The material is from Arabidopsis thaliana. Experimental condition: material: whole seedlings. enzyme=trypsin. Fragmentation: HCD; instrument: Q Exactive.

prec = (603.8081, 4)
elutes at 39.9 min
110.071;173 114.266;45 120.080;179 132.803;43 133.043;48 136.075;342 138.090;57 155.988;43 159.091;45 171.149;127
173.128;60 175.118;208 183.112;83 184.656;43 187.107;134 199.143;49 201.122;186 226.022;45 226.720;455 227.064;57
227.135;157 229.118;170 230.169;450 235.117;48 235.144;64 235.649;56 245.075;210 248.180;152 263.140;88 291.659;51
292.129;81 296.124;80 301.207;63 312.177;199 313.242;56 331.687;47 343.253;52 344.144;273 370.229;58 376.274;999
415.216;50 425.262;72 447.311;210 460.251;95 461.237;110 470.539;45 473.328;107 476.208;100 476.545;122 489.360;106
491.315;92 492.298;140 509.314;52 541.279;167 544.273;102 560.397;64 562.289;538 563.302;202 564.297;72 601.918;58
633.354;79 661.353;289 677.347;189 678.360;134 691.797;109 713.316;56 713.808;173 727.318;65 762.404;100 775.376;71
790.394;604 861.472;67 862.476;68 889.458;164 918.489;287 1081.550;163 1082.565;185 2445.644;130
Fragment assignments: y1 175.118; y2 312.177; y3 425.262; y5 677.347; y7 861.472; y8 918.489; y9 1081.550; y9 2+ 541.279; b1 301.207; b2 461.237; b3 562.289; b4 661.353; b5 790.394; b6 889.458; b3-H2O 544.273; a4 633.354; a5 762.404; YGA internal 292.129; VED internal 344.144; imm. H 110.071; imm. C(cam) 133.043; imm. Y 136.075; cleaved tag 230.169; y5 M+1 678.360; y7 M+1 862.476; y9 M+1 1082.565
Suggested sequence: [+229.1629]-AC[+57.0215]TVEVVEDVYGAIDHIHR
Probability: 0.99
Formula: C102[13C]4H167N28[15N]O33S | Precursor mass error: -3.0 ppm | Cleavages seen: 13 of 18 | Measured neutral mass: 2411.203 Da | Order taken from the database: V7-V10, A13-I14, D15-H16